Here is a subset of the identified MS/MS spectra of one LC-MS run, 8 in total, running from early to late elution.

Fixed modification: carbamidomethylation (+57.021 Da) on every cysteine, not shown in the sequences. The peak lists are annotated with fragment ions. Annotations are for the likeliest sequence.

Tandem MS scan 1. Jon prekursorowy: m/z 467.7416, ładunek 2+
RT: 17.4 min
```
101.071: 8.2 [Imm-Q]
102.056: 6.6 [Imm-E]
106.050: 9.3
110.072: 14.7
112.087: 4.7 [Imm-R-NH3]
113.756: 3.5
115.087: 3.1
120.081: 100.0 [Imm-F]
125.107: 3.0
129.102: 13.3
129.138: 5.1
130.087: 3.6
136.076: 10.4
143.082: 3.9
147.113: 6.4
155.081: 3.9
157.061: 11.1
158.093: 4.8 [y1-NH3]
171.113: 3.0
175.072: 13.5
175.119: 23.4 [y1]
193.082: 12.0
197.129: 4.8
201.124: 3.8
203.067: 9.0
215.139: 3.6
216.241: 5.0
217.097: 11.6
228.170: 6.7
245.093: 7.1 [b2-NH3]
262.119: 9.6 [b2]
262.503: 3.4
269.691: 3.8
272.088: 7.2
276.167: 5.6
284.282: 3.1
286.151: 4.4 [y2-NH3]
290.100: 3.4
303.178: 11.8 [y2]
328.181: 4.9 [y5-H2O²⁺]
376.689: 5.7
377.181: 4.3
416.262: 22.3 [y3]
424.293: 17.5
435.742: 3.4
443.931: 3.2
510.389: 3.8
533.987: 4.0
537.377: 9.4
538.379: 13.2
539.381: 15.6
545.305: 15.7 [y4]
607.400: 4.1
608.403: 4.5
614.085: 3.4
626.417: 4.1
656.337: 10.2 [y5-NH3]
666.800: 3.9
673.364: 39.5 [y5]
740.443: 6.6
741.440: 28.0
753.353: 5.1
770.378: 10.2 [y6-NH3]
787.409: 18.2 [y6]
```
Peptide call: FNQELQR
Estimated probability: 0.99
Not ruled out: none in contention
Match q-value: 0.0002

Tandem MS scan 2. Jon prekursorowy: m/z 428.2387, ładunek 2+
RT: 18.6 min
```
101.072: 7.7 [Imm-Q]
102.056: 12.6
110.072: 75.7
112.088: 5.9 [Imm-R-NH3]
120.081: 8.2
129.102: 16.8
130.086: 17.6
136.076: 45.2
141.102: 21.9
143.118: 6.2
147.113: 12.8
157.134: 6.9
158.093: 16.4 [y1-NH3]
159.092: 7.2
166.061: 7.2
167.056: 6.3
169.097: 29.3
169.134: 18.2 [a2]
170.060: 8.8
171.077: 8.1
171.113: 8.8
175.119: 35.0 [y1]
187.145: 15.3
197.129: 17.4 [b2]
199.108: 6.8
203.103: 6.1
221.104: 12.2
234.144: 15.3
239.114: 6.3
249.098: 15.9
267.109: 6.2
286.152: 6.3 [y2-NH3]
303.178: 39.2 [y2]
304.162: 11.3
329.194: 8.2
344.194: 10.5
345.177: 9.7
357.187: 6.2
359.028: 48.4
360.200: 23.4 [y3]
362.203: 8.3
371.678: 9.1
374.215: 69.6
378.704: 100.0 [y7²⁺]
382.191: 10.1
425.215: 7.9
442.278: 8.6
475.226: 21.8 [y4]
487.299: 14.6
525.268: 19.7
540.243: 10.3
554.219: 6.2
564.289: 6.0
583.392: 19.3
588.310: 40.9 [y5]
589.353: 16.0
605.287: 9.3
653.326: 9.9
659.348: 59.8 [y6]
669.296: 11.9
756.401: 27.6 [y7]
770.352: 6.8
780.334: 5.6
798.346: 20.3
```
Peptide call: VPALDGQR
Estimated probability: 0.99
Not ruled out: none in contention
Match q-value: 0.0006
Likely co-fragmented peptide: LMHTEGEIAGAR/3 at m/z 428.88, with y4 374.215, b3 382.191, y5 487.299, b7 798.346

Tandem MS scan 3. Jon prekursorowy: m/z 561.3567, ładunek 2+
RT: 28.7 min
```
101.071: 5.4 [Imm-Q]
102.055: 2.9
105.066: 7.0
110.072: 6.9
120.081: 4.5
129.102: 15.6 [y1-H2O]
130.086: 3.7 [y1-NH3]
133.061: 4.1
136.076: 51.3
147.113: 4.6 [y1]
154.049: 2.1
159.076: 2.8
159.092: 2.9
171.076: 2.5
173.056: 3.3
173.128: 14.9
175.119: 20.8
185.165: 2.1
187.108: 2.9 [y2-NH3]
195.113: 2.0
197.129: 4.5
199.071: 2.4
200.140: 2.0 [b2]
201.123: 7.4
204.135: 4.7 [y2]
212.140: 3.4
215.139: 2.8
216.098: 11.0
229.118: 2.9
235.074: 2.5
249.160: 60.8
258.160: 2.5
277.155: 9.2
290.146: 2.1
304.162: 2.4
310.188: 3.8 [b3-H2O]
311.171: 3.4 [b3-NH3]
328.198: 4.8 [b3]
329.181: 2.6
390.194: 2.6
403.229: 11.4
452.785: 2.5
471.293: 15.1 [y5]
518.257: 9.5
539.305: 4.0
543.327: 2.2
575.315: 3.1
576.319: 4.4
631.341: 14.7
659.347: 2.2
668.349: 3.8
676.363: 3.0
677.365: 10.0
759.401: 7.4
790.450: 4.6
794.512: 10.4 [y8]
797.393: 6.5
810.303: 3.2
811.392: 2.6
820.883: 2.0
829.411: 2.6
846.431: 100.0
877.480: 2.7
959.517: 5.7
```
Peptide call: KAQPLLPGIGK
Estimated probability: 0.90
Not ruled out: none in contention
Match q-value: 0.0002
Likely co-fragmented peptide: YISQIDVER/2 at m/z 561.79, with y1 175.119, b2 277.155, y2 304.162, y3 403.229, y4 518.257, y5 631.341, y6 759.401, y7 846.431, y8 959.517

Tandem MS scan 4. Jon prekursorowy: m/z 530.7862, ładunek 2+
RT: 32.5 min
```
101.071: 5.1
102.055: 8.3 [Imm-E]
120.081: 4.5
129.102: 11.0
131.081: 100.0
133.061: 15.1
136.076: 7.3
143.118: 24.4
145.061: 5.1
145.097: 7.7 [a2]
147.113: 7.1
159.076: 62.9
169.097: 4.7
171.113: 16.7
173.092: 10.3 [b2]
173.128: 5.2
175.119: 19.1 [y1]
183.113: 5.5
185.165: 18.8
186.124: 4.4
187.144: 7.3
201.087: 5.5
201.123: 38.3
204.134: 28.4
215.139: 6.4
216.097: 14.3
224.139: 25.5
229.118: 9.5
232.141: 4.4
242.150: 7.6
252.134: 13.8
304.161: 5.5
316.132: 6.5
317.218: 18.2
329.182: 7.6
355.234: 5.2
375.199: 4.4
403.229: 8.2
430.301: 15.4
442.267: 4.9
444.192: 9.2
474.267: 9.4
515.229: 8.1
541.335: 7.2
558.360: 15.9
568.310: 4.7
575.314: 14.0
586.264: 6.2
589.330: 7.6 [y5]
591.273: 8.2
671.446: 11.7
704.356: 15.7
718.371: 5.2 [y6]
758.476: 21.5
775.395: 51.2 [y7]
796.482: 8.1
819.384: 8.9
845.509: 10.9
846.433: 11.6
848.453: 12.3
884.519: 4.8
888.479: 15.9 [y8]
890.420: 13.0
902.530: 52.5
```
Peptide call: ATIGEDVLSR
Estimated probability: 0.90
Not ruled out: none in contention
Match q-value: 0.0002
Likely co-fragmented peptide: SAGSSIQLLGK/2 at m/z 530.80, with y1 147.113, b2 159.076, y2 204.134, b3 216.097, y3 317.218, y4 430.301, y5 558.360, y6 671.446, y7 758.476, y8 845.509, y9 902.530

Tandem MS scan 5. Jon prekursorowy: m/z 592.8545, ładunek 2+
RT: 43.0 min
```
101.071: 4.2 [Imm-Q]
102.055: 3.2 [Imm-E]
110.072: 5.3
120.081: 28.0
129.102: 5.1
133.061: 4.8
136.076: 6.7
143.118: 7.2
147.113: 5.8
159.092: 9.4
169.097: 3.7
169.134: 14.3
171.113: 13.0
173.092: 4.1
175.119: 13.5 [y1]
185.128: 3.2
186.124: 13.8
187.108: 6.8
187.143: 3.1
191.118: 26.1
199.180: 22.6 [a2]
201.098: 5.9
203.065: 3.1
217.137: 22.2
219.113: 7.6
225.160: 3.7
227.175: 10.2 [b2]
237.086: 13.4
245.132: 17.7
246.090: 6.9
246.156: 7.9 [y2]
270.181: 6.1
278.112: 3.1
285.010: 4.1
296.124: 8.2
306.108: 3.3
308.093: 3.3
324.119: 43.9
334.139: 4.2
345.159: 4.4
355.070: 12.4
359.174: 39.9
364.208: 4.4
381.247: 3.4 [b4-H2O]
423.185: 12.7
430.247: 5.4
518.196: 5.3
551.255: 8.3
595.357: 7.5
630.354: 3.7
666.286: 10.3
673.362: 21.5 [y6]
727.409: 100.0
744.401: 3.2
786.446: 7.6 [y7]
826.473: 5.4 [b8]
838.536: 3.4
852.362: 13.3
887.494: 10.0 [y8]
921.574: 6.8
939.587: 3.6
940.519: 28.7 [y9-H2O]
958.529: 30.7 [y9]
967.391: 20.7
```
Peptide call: LIATIGEQLAR
Estimated probability: 0.99
Not ruled out: none in contention
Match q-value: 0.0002

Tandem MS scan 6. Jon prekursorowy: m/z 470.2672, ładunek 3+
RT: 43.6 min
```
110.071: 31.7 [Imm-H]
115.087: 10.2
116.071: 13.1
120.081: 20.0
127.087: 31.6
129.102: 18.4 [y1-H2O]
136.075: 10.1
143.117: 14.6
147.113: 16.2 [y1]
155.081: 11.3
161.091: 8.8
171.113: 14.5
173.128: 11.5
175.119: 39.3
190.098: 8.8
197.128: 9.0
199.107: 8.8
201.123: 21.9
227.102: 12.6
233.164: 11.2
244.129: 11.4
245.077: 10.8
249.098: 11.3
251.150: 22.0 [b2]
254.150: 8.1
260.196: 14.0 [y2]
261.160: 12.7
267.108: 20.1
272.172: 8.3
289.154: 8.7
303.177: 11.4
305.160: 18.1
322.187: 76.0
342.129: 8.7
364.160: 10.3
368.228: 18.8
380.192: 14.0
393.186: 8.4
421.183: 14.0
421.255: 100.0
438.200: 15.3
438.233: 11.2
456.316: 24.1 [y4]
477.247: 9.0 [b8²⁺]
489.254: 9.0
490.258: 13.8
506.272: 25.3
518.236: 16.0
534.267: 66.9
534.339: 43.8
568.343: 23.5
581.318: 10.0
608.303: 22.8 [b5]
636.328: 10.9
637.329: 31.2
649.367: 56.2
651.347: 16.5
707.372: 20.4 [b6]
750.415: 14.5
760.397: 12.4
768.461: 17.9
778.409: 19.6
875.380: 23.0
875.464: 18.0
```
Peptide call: IHLDEVVM[+15.9949]PVLK
Estimated probability: 0.90
Not ruled out: none in contention
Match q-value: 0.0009
Likely co-fragmented peptide: GPEHLPEDLVFR/3 at m/z 470.25, with b2 155.081, y1 175.119, y2 322.187, b4 421.183, y3 421.255, b5 534.267, y4 534.339, y5 649.367, y6 778.409, y7 875.464

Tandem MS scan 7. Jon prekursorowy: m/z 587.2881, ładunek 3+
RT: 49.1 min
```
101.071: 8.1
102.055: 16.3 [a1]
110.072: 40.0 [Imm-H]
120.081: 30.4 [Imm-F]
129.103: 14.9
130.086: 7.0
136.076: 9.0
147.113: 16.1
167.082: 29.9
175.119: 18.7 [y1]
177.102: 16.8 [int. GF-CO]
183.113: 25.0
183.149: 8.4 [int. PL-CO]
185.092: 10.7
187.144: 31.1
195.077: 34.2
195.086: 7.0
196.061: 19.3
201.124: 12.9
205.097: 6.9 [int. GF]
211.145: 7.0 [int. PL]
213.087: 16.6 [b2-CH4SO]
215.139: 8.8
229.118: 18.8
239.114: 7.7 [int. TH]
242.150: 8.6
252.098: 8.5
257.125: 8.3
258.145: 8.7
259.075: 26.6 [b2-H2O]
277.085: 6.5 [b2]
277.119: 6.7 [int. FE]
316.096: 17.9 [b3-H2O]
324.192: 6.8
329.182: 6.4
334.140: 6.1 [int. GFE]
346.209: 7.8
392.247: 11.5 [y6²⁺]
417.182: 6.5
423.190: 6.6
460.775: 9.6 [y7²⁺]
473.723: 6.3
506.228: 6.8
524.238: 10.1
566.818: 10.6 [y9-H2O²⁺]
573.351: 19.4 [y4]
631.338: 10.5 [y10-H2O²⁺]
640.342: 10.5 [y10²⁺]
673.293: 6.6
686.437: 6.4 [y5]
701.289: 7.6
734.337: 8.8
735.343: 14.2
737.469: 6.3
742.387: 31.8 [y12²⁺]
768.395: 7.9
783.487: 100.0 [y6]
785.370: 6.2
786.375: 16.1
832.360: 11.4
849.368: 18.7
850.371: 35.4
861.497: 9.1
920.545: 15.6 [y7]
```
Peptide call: EM[+15.9949]GFEETHPLWIVR
Estimated probability: 0.99
Not ruled out: none in contention
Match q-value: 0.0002

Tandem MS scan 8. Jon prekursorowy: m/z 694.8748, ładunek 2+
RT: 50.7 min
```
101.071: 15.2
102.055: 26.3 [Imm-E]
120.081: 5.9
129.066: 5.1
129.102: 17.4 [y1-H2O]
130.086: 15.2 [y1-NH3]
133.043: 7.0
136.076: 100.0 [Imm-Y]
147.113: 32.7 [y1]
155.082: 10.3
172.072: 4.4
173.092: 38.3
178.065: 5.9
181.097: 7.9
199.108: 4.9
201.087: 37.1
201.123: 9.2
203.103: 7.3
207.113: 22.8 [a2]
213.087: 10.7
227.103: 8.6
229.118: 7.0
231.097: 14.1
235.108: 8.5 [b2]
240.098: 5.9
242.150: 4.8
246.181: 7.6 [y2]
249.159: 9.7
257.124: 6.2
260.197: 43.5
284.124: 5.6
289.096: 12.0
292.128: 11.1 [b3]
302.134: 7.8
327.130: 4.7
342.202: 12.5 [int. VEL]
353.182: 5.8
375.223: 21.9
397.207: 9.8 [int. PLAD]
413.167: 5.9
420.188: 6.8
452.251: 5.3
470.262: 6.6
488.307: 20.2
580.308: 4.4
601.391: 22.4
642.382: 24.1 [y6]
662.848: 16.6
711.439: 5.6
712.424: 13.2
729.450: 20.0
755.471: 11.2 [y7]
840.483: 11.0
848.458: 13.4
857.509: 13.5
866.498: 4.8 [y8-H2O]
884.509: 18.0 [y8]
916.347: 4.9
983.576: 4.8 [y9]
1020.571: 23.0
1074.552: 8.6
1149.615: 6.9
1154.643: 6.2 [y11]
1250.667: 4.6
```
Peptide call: AYGNVELPLADVK
Estimated probability: 0.99
Not ruled out: none in contention
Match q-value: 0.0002

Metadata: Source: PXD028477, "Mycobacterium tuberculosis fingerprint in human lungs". The study's record names Homo sapiens and Mycobacterium tuberculosis H37Rv. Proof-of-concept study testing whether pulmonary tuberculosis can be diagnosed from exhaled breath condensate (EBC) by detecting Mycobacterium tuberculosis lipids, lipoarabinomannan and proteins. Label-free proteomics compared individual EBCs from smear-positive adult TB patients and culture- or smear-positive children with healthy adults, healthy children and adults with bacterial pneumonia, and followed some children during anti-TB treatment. The digest was prepared with trypsin. Acquisition instrument: Q Exactive HF-X.